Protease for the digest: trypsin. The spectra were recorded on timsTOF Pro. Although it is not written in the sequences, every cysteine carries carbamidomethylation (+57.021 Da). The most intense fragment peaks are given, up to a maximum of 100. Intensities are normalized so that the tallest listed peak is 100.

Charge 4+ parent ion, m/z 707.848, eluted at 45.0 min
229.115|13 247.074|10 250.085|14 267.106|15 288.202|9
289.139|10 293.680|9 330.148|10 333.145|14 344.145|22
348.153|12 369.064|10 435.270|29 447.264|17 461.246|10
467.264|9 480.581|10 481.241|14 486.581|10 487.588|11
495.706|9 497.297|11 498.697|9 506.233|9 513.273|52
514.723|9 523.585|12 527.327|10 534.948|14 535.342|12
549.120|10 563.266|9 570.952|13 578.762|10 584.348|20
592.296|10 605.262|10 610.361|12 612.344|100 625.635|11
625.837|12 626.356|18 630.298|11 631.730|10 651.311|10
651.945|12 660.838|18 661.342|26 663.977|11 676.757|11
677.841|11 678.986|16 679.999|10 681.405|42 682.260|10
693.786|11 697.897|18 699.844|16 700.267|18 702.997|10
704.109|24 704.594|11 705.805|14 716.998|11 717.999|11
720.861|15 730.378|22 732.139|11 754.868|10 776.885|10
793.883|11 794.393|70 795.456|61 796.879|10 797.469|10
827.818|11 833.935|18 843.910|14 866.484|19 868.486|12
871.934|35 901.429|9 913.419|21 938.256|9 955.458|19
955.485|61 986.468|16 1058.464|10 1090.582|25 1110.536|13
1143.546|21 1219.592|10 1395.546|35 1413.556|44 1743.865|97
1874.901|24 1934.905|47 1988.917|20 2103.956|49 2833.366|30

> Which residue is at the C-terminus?
Arginine [R].

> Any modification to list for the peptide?
No, nothing to report.

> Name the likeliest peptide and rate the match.
GRVEAVLDDMGVEHTESHANFVFLR
Estimated confidence: 99%

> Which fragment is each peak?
[(612.34, "b6"), (795.46, "y6"), (955.49, "b9"), (513.27, "b5"), (2103.96, "y18"), (681.41, "y5"), (871.93, "y15++"), (435.27, "y3"), (661.34, "y11++ M+1"), (1090.58, "y9"), (344.15, "LDD internal"), (913.42, "b17++"), (1143.55, "b11"), (1988.92, "y17"), (584.35, "a6"), (866.48, "y7"), (660.84, "y11++"), (986.47, "y17-NH3++"), (720.86, "y12-NH3++"), (793.88, "y13++"), (486.58, "y12+++"), (796.88, "b15-NH3++"), (754.87, "b14++"), (288.20, "y2"), (563.27, "b11-H2O++")]